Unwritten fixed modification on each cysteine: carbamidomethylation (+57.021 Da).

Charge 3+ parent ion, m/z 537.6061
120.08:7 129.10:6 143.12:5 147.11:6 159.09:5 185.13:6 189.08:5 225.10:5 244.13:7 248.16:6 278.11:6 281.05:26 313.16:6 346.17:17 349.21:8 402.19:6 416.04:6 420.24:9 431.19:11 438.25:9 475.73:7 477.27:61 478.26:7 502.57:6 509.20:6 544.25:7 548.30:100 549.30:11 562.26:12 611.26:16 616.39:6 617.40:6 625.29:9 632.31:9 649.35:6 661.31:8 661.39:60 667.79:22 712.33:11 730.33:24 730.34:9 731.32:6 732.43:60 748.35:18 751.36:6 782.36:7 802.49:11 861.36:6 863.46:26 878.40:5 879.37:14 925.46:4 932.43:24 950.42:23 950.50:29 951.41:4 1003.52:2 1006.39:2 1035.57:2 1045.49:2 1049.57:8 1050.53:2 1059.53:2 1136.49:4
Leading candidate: STGTSQVSMALAGATTK
Probability correct: 99%
Modifications: none
Formula: C65H115N19O26S
Precursor error: -1.0 ppm
Backbone bonds with an ion: 11 of 16
Measured neutral mass: 1609.796 Da
Peak annotations: y1 147.11; int. AL 185.13; y2 248.16; y3 349.21; y4 420.24; y5 477.27; y6 548.30; b7 661.31; y7 661.39; b8-H2O 730.34; b8-NH3 731.32; y8 732.43; b8 748.35; y9 863.46; b9 879.37; b10 950.42; y10 950.50; b11-H2O 1045.49; y11 1049.57

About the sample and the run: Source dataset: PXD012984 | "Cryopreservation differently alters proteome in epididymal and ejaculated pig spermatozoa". Material from Sus scrofa domesticus was analysed. The sample: material: spermatozoa. The protease used was trypsin. Acquired on TripleTOF 5600.